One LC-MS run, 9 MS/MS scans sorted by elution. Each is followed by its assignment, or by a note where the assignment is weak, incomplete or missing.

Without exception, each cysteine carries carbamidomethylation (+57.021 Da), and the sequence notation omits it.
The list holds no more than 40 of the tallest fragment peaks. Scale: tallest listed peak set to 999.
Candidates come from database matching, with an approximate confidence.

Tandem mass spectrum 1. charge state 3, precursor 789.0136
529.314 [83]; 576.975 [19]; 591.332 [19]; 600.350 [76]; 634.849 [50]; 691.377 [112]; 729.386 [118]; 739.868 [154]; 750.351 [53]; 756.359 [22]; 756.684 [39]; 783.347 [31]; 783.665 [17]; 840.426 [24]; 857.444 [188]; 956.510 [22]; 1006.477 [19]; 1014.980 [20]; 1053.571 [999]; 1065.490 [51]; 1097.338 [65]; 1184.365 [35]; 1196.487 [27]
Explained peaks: 529.314 is y5, 600.350 is y6 +A, 729.386 is y7 +E, 857.444 is y8 +Q, 956.510 is y9 +V, 1053.571 is y10 +P, 591.332 is y11^2 +K, 634.849 is y12^2 +S, 1097.338 is b10, 1184.365 is b11 +S, 840.426 is y8-NH3, 1014.980 is y20-H3PO4^2, 1065.490 is y21-H3PO4^2, 756.359 is parent-H3PO4^3, 783.347 is parent-NH3^3
Plausible peptides:
* HTS(+79.97)CSSAGNDSKPVQEAPSVAR (unlikely)
* HTSCS(+79.97)SAGNDSKPVQEAPSVAR (unlikely)
* HTSCSS(+79.97)AGNDSKPVQEAPSVAR (unlikely)
* HT(+79.97)SCSSAGNDSKPVQEAPSVAR (unlikely)
The site of the modification is ambiguous.
Protein: Stromal interaction molecule 2 (STIM2, Q9P246)
Precursor neutral mass: 2364.019 Da

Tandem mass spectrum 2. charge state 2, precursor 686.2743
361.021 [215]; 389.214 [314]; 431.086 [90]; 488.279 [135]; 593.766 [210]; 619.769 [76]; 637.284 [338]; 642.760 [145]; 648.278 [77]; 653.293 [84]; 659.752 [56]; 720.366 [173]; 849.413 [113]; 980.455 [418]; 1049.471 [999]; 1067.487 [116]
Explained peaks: 389.214 is y4, 488.279 is y5 +V, 720.366 is y7 +TM, 849.413 is y8 +E, 980.455 is y9 +M, 642.760 is y11^2 +HS(+79.97), 1049.471 is y10-H3PO4, 593.766 is y11-H3PO4^2, 637.284 is parent-H3PO4^2
Plausible peptides:
* SHS(+79.97)METMVGGQK (possible)
* S(+79.97)HSMETMVGGQK (possible)
The site of the modification is ambiguous.
Protein: Rap1 GTPase-activating protein 2 (RAP1GAP2, Q684P5)
Precursor neutral mass: 1370.534 Da

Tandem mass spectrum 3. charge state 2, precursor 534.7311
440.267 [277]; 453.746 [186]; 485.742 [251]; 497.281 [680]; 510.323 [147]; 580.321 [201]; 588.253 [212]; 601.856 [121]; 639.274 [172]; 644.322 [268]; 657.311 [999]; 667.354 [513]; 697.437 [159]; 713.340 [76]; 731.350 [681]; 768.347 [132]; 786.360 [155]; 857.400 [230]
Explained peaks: 440.267 is y4, 497.281 is y5 +G, 644.322 is y6 +M(+15.99), 731.350 is y7 +S, 580.321 is y6-CH4SO, 667.354 is y7-CH4SO, 713.340 is y7-H2O, 485.742 is parent-H3PO4^2
Plausible peptides:
* GS(+79.97)LSM(+15.99)GPAPR (probable)
Theoretical neutral mass: 1067.4471 Da
Share of listed intensity explained: 54%
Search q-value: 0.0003
Protein: RAS protein activator like-3 (RASAL3, Q86YV0)
Precursor neutral mass: 1067.448 Da

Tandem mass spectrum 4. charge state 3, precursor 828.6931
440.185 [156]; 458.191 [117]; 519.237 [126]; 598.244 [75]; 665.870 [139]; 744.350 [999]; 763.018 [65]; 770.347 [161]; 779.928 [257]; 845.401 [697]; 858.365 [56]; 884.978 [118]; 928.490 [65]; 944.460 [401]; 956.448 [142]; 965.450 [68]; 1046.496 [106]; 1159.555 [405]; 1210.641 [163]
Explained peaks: 519.237 is y4, 744.350 is y6 +PQ, 845.401 is y7 +T, 944.460 is y8 +V, 1159.555 is y10 +SQ, 458.191 is b5, 440.185 is b5-H2O, 858.365 is b9-H2O, 598.244 is int. PQDQE
Plausible peptides:
* QGGSQPSSFS(+79.97)PGQSQVTPQDQEK (possible)
* QGGSQPSS(+79.97)FSPGQSQVTPQDQEK (unlikely)
* QGGSQPS(+79.97)SFSPGQSQVTPQDQEK (unlikely)
* QGGS(+79.97)QPSSFSPGQSQVTPQDQEK (unlikely)
The site of the modification is ambiguous.
Protein: Cleavage stimulation factor subunit 2 tau variant (CSTF2T, Q9H0L4)
Precursor neutral mass: 2483.057 Da

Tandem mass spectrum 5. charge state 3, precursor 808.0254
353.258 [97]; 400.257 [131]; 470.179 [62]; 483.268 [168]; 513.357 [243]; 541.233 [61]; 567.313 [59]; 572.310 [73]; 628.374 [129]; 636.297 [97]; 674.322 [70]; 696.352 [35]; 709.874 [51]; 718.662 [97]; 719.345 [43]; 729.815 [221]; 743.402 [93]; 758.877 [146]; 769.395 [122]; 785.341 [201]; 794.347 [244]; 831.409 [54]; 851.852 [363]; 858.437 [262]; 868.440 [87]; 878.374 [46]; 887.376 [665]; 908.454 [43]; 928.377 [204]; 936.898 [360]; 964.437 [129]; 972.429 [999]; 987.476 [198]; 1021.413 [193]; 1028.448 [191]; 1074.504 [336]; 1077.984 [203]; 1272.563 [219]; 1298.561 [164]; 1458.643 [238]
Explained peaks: 513.357 is y4, 628.374 is y5 +D, 743.402 is y6 +D, 858.437 is y7 +D, 987.476 is y8 +E, 1074.504 is y9 +S, 1021.413 is y18^2, 1272.563 is y11-H3PO4, 1458.643 is y13-H3PO4, 729.815 is y13-H3PO4^2, 794.347 is y14-H3PO4^2, 851.852 is y15-H3PO4^2, 887.376 is y16-H3PO4^2, 936.898 is y17-H3PO4^2, 972.429 is y18-H3PO4^2, 567.313 is int. PIAVAD
Plausible peptides:
* AVPIAVADEGES(+79.97)ESEDDDLKPR (probable)
* AVPIAVADEGESES(+79.97)EDDDLKPR (unlikely)
The site of the modification is ambiguous.
Theoretical neutral mass: 2421.0585 Da
Share of listed intensity explained: 65%
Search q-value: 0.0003
Protein: Ubiquitin carboxyl-terminal hydrolase 20 (USP20, Q9Y2K6)
Precursor neutral mass: 2421.054 Da

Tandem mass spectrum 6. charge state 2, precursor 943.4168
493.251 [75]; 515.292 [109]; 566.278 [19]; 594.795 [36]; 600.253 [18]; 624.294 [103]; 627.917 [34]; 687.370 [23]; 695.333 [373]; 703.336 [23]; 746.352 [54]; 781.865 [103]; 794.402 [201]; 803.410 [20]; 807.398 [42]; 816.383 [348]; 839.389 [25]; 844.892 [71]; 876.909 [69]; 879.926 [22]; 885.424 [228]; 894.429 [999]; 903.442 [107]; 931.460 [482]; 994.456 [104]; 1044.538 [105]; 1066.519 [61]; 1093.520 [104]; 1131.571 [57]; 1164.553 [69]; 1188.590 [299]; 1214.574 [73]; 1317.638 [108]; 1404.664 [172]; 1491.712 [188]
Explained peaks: 493.251 is y4, 624.294 is y5 +M, 695.333 is y6 +A, 794.402 is y7 +V, 931.460 is y8 +H, 1044.538 is y9 +I, 1131.571 is y10 +S, 1188.590 is y11 +G, 594.795 is y11^2, 1317.638 is y12 +E, 1404.664 is y13 +S, 1491.712 is y14 +S, 746.352 is y14^2, 781.865 is y15^2 +A, 816.383 is y16-H3PO4^2, 844.892 is y17-H3PO4^2, 600.253 is b7-H3PO4, 994.456 is b11-H3PO4, 1093.520 is b12-H3PO4, 1164.553 is b13-H3PO4, 894.429 is parent-H3PO4^2
Plausible peptides:
* VGS(+79.97)ASSEGSIHVAMGNFR (confident)
Theoretical neutral mass: 1884.8190 Da
Share of listed intensity explained: 83%
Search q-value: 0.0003
Protein: RAS protein activator like-3 (RASAL3, Q86YV0)
Precursor neutral mass: 1884.819 Da

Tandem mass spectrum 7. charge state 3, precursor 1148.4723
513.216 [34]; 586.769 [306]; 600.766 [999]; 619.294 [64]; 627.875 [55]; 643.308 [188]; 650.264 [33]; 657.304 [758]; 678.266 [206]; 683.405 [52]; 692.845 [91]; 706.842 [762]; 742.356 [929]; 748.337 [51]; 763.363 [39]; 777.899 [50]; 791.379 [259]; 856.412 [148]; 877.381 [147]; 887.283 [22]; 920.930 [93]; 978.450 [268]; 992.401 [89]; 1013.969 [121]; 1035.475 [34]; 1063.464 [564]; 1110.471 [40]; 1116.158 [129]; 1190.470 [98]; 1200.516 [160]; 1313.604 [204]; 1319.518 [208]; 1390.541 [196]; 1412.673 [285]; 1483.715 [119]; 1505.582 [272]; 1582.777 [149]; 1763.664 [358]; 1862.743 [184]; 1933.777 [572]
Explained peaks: none made
Plausible peptides: no reliable match
Precursor neutral mass: 3442.395 Da

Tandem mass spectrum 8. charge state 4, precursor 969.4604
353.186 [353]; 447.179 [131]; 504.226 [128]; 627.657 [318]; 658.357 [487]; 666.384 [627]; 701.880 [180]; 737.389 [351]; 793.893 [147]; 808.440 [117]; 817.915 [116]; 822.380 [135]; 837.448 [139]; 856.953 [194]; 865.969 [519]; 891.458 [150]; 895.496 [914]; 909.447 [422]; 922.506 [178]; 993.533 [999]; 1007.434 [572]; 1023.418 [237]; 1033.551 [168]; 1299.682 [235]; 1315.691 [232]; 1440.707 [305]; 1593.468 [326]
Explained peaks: 895.496 is y9, 1315.691 is y13, 658.357 is y13^2, 701.880 is y14^2 +S, 737.389 is y15^2 +A, 837.448 is y17^2 +SI, 865.969 is y18^2 +G, 922.506 is y19^2 +L, 353.186 is b3 +(-17.03)-QIQ, 856.953 is y18-H2O^2
Plausible peptides:
* (-17.03)-QIQPSPPWSYDQSY(+79.97)QYLGSIASPSVHPATPISPGR (unlikely)
* (-17.03)-QIQPSPPWSY(+79.97)DQSYQYLGSIASPSVHPATPISPGR (unlikely)
* (-17.03)-QIQPSPPWSYDQSYQY(+79.97)LGSIASPSVHPATPISPGR (unlikely)
* (-17.03)-QIQPS(+79.97)PPWSYDQSYQYLGSIASPSVHPATPISPGR (unlikely)
The site of the modification is ambiguous.
Precursor neutral mass: 3873.812 Da

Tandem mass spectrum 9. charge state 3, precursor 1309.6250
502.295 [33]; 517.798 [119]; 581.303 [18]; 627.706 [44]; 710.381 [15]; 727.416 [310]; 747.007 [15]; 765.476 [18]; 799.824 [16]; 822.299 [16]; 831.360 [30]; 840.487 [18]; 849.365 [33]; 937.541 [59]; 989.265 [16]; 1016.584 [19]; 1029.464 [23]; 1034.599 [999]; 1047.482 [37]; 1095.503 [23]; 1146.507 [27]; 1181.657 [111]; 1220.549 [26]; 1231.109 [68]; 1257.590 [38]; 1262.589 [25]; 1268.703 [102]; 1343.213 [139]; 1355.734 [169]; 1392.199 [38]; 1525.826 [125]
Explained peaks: 502.295 is y5, 727.416 is y8 +PGA, 840.487 is y9 +L, 937.541 is y10 +P, 1034.599 is y11 +P, 517.798 is y11^2, 1181.657 is y12 +F, 1268.703 is y13 +S, 1355.734 is y14 +S, 1525.826 is y16 +GL, 1343.213 is y26^2, 710.381 is y8-NH3, 849.365 is b8-H3PO4, 1047.482 is b10-H3PO4
Plausible peptides:
* FTSSQTQS(+79.97)PTPPKPPS(+79.97)PSFELGLSSFPPLPGAAGNLK (unlikely)
* FTSSQTQSPT(+79.97)PPKPPS(+79.97)PSFELGLSSFPPLPGAAGNLK (unlikely)
* FTSS(+79.97)QTQSPTPPKPPS(+79.97)PSFELGLSSFPPLPGAAGNLK (unlikely)
* FTS(+79.97)SQTQSPTPPKPPS(+79.97)PSFELGLSSFPPLPGAAGNLK (unlikely)
The site of the modification is ambiguous.
Precursor neutral mass: 3925.853 Da

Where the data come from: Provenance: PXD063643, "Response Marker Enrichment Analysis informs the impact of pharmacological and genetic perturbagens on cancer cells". The sample is from Homo sapiens. This study builds and validates an enrichment method, Response Marker Enrichment Analysis, for inferring the effects of drugs on cancer cells from proteomics data. In this phosphoproteomics set, three acute myeloid leukaemia cell lines (P31/FUJ, MV4-11, HL-60) were treated with cytarabine for 2, 6 or 24 hours or left as controls, in triplicate, to build compound activity marker signatures. Sample conditions: strain: P31/FUJ; material: acute myeloid leukaemia cell line cells; health: acute myeloid leukaemia; treatment: cytarabine; dose: 2 µM; time: 6 h; extract: phosphopeptide enrichment (TiO2). Peptides were generated by digestion with trypsin. Spectra were acquired on Q Exactive.